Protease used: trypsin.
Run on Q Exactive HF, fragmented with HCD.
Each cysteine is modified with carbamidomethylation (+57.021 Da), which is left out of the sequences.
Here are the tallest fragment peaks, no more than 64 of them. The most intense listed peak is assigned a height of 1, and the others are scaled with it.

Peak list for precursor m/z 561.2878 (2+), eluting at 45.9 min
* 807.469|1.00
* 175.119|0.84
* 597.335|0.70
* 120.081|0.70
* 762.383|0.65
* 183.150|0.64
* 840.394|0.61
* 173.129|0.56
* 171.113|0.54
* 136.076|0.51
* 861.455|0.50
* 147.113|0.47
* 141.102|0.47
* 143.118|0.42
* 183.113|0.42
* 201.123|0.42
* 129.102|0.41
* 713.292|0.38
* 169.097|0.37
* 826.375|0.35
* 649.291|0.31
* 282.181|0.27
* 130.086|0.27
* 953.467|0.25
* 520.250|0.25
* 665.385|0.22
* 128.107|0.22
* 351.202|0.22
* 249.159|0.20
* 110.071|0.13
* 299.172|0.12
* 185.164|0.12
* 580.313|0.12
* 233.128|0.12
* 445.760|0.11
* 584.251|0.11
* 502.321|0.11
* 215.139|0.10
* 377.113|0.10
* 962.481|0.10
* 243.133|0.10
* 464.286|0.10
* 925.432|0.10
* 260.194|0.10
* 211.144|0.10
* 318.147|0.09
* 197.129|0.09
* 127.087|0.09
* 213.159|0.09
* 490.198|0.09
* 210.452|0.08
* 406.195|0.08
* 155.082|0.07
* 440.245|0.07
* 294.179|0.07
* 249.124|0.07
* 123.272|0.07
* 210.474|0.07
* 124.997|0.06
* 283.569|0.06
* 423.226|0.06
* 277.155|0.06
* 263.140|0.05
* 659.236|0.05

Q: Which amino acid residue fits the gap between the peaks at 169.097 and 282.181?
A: A gap of 113.084 fits leucine or isoleucine (L/I), residue mass 113.084.

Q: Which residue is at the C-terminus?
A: K (lysine).

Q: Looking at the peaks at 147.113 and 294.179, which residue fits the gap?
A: The match is phenylalanine (F): gap 147.066, residue mass 147.068.

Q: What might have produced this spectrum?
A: APISCEIGFK
Estimated confidence: 99%
Runners-up: none in contention

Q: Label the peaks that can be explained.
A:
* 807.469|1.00 ?
* 175.119|0.84 ?
* 597.335|0.70 ?
* 120.081|0.70 Imm-F
* 762.383|0.65 ?
* 183.150|0.64 ?
* 840.394|0.61 y7
* 173.129|0.56 ?
* 171.113|0.54 ?
* 136.076|0.51 ?
* 861.455|0.50 ?
* 147.113|0.47 y1
* 141.102|0.47 a2
* 143.118|0.42 ?
* 183.113|0.42 ?
* 201.123|0.42 ?
* 129.102|0.41 y1-H2O
* 713.292|0.38 ?
* 169.097|0.37 b2
* 826.375|0.35 ?
* 649.291|0.31 ?
* 282.181|0.27 b3
* 130.086|0.27 y1-NH3
* 953.467|0.25 y8
* 520.250|0.25 ?
* 665.385|0.22 ?
* 128.107|0.22 ?
* 351.202|0.22 y3
* 249.159|0.20 ?
* 110.071|0.13 ?
* 299.172|0.12 ?
* 185.164|0.12 ?
* 580.313|0.12 ?
* 233.128|0.12 ?
* 445.760|0.11 ?
* 584.251|0.11 ?
* 502.321|0.11 ?
* 215.139|0.10 ?
* 377.113|0.10 internal-SCE
* 962.481|0.10 ?
* 243.133|0.10 ?
* 464.286|0.10 y4
* 925.432|0.10 ?
* 260.194|0.10 ?
* 211.144|0.10 ?
* 318.147|0.09 ?
* 197.129|0.09 ?
* 127.087|0.09 ?
* 213.159|0.09 ?
* 490.198|0.09 internal-ISCE
* 210.452|0.08 ?
* 406.195|0.08 ?
* 155.082|0.07 ?
* 440.245|0.07 ?
* 294.179|0.07 y2
* 249.124|0.07 ?
* 123.272|0.07 ?
* 210.474|0.07 ?
* 124.997|0.06 ?
* 283.569|0.06 ?
* 423.226|0.06 ?
* 277.155|0.06 y2-NH3
* 263.140|0.05 ?
* 659.236|0.05 ?